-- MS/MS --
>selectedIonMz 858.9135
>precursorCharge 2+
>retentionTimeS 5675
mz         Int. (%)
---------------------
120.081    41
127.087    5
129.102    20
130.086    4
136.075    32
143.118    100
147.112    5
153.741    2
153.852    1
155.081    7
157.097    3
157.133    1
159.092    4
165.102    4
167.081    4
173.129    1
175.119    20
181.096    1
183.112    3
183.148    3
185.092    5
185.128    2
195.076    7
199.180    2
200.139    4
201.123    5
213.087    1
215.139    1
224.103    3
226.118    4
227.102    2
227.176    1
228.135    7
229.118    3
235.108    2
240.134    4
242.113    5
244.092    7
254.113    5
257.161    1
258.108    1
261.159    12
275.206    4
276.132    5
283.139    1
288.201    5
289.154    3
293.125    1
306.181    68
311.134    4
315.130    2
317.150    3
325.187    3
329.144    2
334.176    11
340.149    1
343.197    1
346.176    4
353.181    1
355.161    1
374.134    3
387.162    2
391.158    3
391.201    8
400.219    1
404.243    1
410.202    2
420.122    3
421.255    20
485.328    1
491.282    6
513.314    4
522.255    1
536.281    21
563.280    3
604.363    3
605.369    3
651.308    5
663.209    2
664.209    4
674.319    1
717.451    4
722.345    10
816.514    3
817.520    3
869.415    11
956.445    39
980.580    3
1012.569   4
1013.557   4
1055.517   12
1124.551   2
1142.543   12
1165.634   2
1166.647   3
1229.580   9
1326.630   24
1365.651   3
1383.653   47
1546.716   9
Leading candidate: (cam)-LYGPSSVSFADDFVR (confidence 0.80)
Peak labels: [(175.119, "y1"), (421.255, "y3"), (536.281, "y4"), (651.308, "y5"), (722.345, "y6"), (869.415, "y7"), (956.445, "y8"), (1055.517, "y9"), (1142.543, "y10"), (1229.580, "y11"), (1326.630, "y12"), (1383.653, "y13"), (1546.716, "y14"), (334.176, "b2"), (391.201, "b3"), (257.161, "y2-17"), (1365.651, "y13-18"), (143.118, "a1"), (306.181, "a2"), (127.087, "GP-28 internal"), (155.081, "GP internal"), (157.097, "PS-28 internal"), (167.081, "PS-18 internal"), (185.092, "PS internal"), (224.103, "GPS-18 internal"), (235.108, "SF internal"), (242.113, "GPS internal"), (329.144, "GPSS internal"), (120.081, "Imm-F"), (136.075, "Imm-Y")]

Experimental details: organism=Homo sapiens. Cleaved with trypsin. Spectra were acquired by HCD fragmentation; the instrument was Q Exactive.